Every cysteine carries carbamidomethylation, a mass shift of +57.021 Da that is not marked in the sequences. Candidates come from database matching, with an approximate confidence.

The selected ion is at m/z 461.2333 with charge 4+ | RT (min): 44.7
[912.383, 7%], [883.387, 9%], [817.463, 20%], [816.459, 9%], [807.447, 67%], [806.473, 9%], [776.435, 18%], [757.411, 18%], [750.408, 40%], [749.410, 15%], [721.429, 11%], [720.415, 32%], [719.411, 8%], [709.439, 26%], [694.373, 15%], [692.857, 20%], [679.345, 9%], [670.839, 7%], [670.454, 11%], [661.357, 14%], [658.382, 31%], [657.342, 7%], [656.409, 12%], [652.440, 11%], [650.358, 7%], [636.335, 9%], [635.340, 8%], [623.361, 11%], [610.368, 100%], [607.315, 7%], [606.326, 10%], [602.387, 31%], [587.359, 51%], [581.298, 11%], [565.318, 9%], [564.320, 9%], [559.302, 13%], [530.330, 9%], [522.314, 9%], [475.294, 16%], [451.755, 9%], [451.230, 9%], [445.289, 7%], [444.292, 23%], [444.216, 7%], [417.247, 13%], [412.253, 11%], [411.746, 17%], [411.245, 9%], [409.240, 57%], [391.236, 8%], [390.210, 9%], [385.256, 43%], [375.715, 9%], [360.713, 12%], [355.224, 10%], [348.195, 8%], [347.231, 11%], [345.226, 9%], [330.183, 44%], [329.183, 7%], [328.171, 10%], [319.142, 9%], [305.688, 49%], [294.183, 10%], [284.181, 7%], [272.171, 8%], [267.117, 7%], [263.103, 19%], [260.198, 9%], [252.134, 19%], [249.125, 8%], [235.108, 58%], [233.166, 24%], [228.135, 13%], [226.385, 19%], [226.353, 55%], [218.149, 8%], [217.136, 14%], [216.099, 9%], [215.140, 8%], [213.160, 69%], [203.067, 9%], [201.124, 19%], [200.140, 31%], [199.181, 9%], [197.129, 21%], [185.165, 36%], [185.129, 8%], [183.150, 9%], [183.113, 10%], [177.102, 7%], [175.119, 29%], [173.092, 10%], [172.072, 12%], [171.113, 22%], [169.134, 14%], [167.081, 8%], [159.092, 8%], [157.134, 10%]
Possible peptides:
#1 AASDIAMTELPPTHPIR, carrying a sodium ion in place of a proton (+21.982 Da) at an undetermined site (confidence 0.90)
From protein: 14-3-3 protein epsilon (YWHAE, P62258); Protein positions: 154-170
What each peak is: 175.12 y(1), 360.71 y(6)²⁺, 385.26 y(3), 409.24 y(7)²⁺, 522.31 y(4), 606.33 y(5)-NH3, 623.36 y(5), 657.34 y(11)²⁺, 692.86 y(12)²⁺, 720.42 y(6), 749.41 y(13)²⁺, 817.46 y(7), 912.38 b(9)

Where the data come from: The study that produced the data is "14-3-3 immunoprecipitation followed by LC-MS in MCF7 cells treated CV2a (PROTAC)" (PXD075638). Derived from Homo sapiens. Recorded for this sample: strain: MCF7; material: cells; extract: pan-14-3-3 immunoprecipitation. Protease: trypsin. Peptides were fragmented with HCD and the spectra were recorded on Orbitrap Exploris 480.